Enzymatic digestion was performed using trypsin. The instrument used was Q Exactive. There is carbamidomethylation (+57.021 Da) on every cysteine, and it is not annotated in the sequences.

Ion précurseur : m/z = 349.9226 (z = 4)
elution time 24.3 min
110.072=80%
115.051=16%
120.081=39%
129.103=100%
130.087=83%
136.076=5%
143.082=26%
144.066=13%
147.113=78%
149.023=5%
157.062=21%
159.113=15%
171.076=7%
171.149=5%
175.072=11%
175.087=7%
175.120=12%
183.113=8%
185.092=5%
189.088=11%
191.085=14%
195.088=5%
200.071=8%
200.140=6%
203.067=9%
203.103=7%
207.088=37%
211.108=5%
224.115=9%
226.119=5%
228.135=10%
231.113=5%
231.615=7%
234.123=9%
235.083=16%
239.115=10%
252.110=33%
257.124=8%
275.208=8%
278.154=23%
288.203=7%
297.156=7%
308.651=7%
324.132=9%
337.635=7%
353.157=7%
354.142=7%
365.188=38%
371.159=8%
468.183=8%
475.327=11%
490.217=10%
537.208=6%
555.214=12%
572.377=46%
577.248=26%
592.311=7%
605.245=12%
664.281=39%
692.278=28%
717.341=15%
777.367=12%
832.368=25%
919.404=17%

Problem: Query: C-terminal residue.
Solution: Lysine, K.

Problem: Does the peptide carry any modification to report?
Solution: None to report.

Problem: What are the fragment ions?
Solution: immonium H (110.072), y1-H2O (129.103), y1-NH3 (130.087), y1 (147.113), a2 (175.072), b2 (203.067), y2 (278.154), b6-H2O^2 (337.635), THN internal (353.157), DTH internal (354.142), y3 (365.188), DTHN internal (468.183), THNH internal (490.217), b5-H2O (537.208), b5 (555.214), y5 (592.311), a6 (664.281), b6 (692.278), b8 (919.404)

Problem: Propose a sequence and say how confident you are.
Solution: SDTHNHLNLSMK [99%]

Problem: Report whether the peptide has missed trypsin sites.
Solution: There are none.

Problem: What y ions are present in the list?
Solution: y1, y2, y3 and y5.

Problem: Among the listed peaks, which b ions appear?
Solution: b2, b5, b6 and b8.

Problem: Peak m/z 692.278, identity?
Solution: m/z 692.278 = b6; the first 6 residues (SDTHNH), charge 1+.